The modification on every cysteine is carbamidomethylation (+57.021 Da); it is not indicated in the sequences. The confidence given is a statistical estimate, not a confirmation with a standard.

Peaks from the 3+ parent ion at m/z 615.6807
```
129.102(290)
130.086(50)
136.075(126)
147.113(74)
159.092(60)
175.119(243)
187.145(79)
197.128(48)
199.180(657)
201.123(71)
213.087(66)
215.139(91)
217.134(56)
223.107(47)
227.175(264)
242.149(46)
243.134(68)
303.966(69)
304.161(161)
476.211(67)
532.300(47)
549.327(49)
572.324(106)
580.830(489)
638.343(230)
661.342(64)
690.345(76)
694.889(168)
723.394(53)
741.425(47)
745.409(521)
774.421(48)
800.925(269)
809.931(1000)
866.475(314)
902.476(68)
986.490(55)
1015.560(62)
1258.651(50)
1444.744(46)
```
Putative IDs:
* LLETIDQLQLEFARR [99%]
Modifications: none | Formula: C82H137N23O25 | Precursor mass error: +2.5 ppm | Species: Mus musculus | Precursor neutral mass: 1844.020 Da | Order not shown by the fragments: Q7-E11, F12-R14
Peak labels: y1 175.119, y4 549.327, y9²⁺ 580.830, y10²⁺ 638.343, y11²⁺ 694.889, y12²⁺ 745.409, y13²⁺ 809.931, y14²⁺ 866.475, b2 227.175, y4-NH3 532.300, y5-NH3 661.342, y6-NH3 774.421, y7-NH3 902.476, y8-NH3 1015.560, y10-NH3 1258.651, y13-H2O²⁺ 800.925, a2 199.180, int TI-CO 187.145, int TI-H2O 197.128, int TI 215.139, int QL 242.149, int LE 243.134

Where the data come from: Sample origin: Mus musculus. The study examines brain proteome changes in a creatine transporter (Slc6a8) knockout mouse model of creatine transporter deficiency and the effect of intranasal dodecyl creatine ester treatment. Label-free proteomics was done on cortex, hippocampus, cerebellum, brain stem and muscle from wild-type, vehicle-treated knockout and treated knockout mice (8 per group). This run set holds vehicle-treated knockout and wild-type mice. Digestion enzyme: trypsin. Spectra from Q Exactive HF, fragmentation method HCD.